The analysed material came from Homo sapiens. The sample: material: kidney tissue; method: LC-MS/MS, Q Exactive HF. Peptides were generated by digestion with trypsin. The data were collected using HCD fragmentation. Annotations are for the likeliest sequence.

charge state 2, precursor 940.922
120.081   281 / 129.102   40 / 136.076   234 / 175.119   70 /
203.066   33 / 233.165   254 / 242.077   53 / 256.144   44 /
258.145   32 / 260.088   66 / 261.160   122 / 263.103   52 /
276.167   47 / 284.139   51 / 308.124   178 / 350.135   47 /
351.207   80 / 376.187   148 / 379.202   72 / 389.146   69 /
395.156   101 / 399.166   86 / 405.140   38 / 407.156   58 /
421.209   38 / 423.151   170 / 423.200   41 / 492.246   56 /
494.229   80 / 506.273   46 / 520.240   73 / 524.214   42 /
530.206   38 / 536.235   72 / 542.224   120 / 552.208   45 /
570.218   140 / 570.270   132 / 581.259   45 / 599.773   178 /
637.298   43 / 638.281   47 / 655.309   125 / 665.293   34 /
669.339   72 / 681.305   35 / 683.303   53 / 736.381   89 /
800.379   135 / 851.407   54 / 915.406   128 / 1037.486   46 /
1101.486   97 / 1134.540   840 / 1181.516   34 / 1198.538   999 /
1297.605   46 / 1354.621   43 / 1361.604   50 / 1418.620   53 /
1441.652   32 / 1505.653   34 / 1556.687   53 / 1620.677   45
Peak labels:
m/z 120.081: F immonium
m/z 136.076: Y immonium
m/z 175.119: y1
m/z 203.066: DS internal
m/z 233.165: a2
m/z 242.077: DSG-H2O internal
m/z 256.144: PW-CO internal
m/z 260.088: DSG internal
m/z 261.160: b2
m/z 263.103: FD internal
m/z 276.167: y2
m/z 284.139: PW internal
m/z 308.124: SGY internal
m/z 350.135: FDS internal
m/z 376.187: b3
m/z 399.166: PWD internal
m/z 407.156: FDSG internal
m/z 423.151: DSGY internal
m/z 423.200: y3
m/z 492.246: a5
m/z 506.273: y4-CH4SO
m/z 520.240: b5
m/z 530.206: PWDM internal
m/z 570.270: y4
m/z 599.773: y9 2+
m/z 655.309: a6
m/z 665.293: b6-H2O
m/z 669.339: y5
m/z 681.305: y10 2+
m/z 683.303: b6
m/z 736.381: y6-CH4SO
m/z 800.379: y6
m/z 851.407: y7-CH4SO
m/z 915.406: y7
m/z 1037.486: y8-CH4SO
m/z 1101.486: y8
m/z 1134.540: y9-CH4SO
m/z 1181.516: y9-NH3
m/z 1198.538: y9
m/z 1297.605: y10-CH4SO
m/z 1354.621: y11-CH4SO
m/z 1361.604: y10
m/z 1418.620: y11
m/z 1441.652: y12-CH4SO
m/z 1505.653: y12
m/z 1556.687: y13-CH4SO
m/z 1620.677: y13
Candidates, best first:
  IFDSGYPWDMVFM(ox)TR (99%)
Modifications: oxidation on M13 | Formula: C87H121N19O24S2 | Calculated monoisotopic mass: 1879.8273 Da | Intensity explained: 84% | Cleavages seen: 13 of 14 | Stretches of unproven order: I1-F2